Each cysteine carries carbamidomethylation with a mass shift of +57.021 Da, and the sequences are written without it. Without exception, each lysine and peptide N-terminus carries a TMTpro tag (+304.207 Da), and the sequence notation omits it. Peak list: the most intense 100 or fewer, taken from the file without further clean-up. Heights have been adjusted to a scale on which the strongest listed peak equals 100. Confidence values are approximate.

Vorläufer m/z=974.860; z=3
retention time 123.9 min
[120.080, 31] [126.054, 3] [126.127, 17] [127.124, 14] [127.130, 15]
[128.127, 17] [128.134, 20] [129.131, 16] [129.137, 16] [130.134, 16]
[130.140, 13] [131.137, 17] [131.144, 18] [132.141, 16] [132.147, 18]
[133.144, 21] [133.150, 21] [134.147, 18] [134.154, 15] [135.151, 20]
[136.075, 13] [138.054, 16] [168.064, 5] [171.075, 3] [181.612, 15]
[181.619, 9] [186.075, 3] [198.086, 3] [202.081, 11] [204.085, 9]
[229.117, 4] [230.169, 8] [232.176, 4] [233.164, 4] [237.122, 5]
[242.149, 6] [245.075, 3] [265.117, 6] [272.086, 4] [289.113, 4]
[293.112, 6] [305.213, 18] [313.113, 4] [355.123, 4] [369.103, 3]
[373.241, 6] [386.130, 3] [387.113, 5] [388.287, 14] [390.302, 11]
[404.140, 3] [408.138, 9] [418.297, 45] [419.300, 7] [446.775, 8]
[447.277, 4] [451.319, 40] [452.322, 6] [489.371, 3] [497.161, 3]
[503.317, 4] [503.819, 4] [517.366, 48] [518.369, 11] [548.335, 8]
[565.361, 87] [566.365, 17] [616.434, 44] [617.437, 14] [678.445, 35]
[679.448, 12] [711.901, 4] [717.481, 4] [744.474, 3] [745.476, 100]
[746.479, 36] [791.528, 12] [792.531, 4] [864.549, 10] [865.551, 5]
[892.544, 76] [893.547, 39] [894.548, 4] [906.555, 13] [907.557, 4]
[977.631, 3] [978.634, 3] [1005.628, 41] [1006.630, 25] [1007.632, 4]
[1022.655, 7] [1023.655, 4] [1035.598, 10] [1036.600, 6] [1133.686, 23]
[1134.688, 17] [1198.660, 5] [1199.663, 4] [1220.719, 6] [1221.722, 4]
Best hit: IVVEFLQSNSDSTYEDLINK (0.99)
Modified residues: only the fixed ones; Calculated mass: 2921.5519 Da; Matched intensity: 89%; Cleavages seen: 15 of 19; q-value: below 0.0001; Protein match: DNA (cytosine-5)-methyltransferase 1 (DNMT1, P26358); Protein's organism: Homo sapiens; Observed mass: 2921.558 Da
Marked peaks: y1 +K at 451.32 | y2 +N at 565.36 | y3 +I at 678.45 | y4 +L at 791.53 | y5 +D at 906.56 | y6 +E at 1035.60 | y7 +Y at 1198.66 | b1 +I at 418.30 | b2 +V at 517.37 | b3 +V at 616.43 | b4 +E at 745.48 | b5 +F at 892.54 | b6 +L at 1005.63 | b7 +Q at 1133.69 | b8 +S at 1220.72 | y2-NH3 at 548.34 | a1 at 390.30 | a2 at 489.37 | a4 at 717.48 | a5 at 864.55 | a6 at 977.63 | int(SN) at 202.08 | int(VE) at 229.12 | int(TY-CO) at 237.12 | int(LQ) at 242.15 | int(ED) at 245.08 | int(TY) at 265.12 | int(SNS) at 289.11 | int(YE) at 293.11 | int(SNSD) at 404.14 | int(YED) at 408.14 | F immonium at 120.08 | Y immonium at 136.08 | cleaved tag at 305.21 | reporter at 126.13 | reporter at 127.12 | reporter at 127.13 | reporter at 128.13 | reporter at 128.13 | reporter at 129.13 | reporter at 129.14 | reporter at 130.13 | reporter at 130.14 | reporter at 131.14 | reporter at 131.14 | reporter at 132.14 | reporter at 132.15 | reporter at 133.14 | reporter at 133.15 | reporter at 134.15 | reporter at 134.15 | reporter at 135.15 | b1 13C at 419.30 | y1 13C at 452.32 | b2 13C at 518.37 | y2 13C at 566.37 | b3 13C at 617.44 | y3 13C at 679.45 | b4 13C at 746.48 | y4 13C at 792.53 | a5 13C at 865.55 | b5 13C at 893.55 | b5 13C2 at 894.55 | y5 13C at 907.56 | a6 13C at 978.63 | b6 13C at 1006.63 | b6 13C2 at 1007.63 | y6 13C at 1036.60 | b7 13C at 1134.69 | y7 13C at 1199.66 | b8 13C at 1221.72

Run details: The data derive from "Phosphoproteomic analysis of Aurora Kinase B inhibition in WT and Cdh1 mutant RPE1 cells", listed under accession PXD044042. The analysed material came from Homo sapiens. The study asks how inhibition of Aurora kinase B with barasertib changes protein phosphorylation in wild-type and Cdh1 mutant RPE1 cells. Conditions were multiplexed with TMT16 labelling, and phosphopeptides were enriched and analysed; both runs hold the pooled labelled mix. Protease: trypsin. Fragment spectra were generated by HCD and measured on Orbitrap Eclipse.